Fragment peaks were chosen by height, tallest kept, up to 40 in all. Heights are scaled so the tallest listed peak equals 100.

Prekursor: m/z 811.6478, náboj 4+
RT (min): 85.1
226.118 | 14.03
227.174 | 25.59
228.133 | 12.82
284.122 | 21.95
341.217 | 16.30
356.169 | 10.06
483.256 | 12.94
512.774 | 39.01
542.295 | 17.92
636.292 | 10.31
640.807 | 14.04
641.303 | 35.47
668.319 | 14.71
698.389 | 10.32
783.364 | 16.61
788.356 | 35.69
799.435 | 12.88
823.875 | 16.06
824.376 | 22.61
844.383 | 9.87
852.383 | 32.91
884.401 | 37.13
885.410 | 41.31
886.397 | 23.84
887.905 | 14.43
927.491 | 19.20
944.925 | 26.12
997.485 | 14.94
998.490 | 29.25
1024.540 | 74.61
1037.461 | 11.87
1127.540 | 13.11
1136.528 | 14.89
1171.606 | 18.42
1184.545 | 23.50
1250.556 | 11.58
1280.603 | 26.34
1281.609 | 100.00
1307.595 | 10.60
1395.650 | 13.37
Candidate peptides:
1. FAHNMDLHAVNGPGGGAGANLAFPGATGVFTFK (confident, 99%)
Modified residues: none | Theoretical neutral mass: 3242.5720 Da | Intensity explained: 47% | Cleavages seen: 16 of 32 | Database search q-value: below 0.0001 | Protein: Cu-NIR (NITMOv2_0086, A0A0K2G7F6) | Residues: 22-54 | Taxon: Nitrospira moscoviensis
Peak annotations:
mz,ion
226.118,internal PGA
228.133,internal NL
356.169,b3
483.256,internal PGATGV
512.774,y10 2+
542.295,y4
698.389,y6
788.356,b16 2+
799.435,y7
823.875,b17 2+
824.376,b17 2+ iso1
852.383,b18 2+
887.905,b19 2+
927.491,y9
944.925,b20 2+
1024.540,y10
1037.461,b9
1136.528,b10
1171.606,y11
1250.556,b11
1307.595,b12
Probably co-isolated: LLNPGEITFC(cam)VMAR (2+, m/z 810.91): b2 227.174, b3 341.217, y5 636.292, y6 783.364, y8 997.485, y11 1280.603

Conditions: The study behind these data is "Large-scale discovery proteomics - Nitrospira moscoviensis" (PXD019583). The analysed material came from Nitrospira moscoviensis. Recorded for this sample: run type: fraction series; strain: M-1; genome: NZ_CP011801.1; material: cells; medium: NOB mineral salts medium with nitrite; setting: membrane bioreactor, steady state; extract: soluble protein fraction, high pH reversed-phase fractionated; fraction: high pH fraction 8. The protease used was trypsin. Data were collected on Q Exactive.